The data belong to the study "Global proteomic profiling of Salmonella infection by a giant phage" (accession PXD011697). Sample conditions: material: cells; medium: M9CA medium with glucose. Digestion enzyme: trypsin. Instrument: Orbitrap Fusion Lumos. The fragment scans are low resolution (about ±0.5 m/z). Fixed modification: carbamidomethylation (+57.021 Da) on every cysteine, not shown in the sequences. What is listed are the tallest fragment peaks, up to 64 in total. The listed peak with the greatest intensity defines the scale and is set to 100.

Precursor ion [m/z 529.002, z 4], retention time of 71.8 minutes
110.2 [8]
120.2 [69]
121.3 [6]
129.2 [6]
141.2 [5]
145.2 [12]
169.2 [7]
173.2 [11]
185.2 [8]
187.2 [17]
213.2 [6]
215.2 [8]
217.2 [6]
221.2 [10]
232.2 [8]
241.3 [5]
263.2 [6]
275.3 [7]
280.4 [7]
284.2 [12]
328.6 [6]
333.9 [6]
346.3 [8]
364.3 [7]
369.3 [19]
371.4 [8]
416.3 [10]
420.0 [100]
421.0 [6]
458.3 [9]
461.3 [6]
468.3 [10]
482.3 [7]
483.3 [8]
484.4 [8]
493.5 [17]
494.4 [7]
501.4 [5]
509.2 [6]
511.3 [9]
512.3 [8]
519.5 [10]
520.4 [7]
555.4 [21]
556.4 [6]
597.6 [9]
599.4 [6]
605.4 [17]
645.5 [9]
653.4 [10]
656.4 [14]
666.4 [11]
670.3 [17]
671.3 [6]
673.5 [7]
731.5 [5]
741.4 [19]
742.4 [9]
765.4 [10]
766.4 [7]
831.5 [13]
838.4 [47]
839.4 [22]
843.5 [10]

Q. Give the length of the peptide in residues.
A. Peptide length = 18 residues.

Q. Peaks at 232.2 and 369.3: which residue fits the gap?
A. Gap: 137.1 | Match: histidine (H) | Residue mass: 137.1

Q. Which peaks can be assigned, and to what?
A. 232.2 -> y2, 369.3 -> y3, 185.2 -> y3^2+, 555.4 -> y4, 670.3 -> y5, 741.4 -> y6, 371.4 -> y6^2+, 838.4 -> y7, 420.0 -> y7^2+, 493.5 -> y8^2+, 173.2 -> b2, 666.4 -> b6, 765.4 -> b7, 215.2 -> y2-NH3, 653.4 -> y5-NH3, 145.2 -> a2, 110.2 -> imm. H, 120.2 -> imm. F, 556.4 -> y4 iso1, 671.3 -> y5 iso1, 742.4 -> y6 iso1, 839.4 -> y7 iso1

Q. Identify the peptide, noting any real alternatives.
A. ATLQHDVFDTFPADWHGR - confident, 99%

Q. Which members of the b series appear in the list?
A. b2, b6 and b7.

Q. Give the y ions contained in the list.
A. y2, y3, y4, y5, y6, y7 and y8.

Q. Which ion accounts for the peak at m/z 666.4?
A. The annotation at m/z 666.4 is b6, which stands for the first 6 residues (ATLQHD), charge 1+.

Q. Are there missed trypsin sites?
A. Missed sites: 0.